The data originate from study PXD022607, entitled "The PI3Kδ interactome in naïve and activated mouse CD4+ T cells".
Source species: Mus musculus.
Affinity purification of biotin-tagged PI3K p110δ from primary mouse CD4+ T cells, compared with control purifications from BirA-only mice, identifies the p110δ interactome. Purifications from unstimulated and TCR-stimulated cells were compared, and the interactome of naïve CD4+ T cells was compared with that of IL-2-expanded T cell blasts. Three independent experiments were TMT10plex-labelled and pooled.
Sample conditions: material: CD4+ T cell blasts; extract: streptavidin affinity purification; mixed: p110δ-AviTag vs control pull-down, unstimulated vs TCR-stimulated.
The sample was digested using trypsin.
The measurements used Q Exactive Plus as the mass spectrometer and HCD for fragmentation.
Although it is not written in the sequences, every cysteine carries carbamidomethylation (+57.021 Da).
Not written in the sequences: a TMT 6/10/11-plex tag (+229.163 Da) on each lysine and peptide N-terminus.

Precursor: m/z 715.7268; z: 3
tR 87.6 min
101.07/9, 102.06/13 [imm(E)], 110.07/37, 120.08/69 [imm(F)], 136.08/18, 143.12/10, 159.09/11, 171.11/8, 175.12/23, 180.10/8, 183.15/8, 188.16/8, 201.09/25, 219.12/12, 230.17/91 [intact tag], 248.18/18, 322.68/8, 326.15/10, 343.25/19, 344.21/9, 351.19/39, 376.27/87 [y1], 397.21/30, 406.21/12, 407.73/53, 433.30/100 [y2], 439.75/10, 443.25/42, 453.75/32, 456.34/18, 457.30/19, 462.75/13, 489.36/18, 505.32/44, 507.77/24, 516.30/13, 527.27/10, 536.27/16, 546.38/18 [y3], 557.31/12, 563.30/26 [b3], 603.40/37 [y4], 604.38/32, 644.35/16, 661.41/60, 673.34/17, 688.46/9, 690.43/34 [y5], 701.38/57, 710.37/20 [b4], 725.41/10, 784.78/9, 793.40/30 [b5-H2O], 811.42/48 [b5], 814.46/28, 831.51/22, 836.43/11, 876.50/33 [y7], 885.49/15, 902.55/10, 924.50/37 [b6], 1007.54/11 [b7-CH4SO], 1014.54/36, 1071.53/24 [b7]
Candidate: GFEFTLM(ox)VVGESGLGK (confidence 99%)
Molecular formula: C92[13C]8H159N19[15N]2O28S
Calculated monoisotopic mass: 2144.1593 Da
Precursor mass error: -0.4 ppm
Share of listed intensity explained: 41%
Bonds covered: 11 of 15
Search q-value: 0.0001
Observed mass: 2144.159 Da
Order not fixed by the main ion series: G1-E3, G10-E11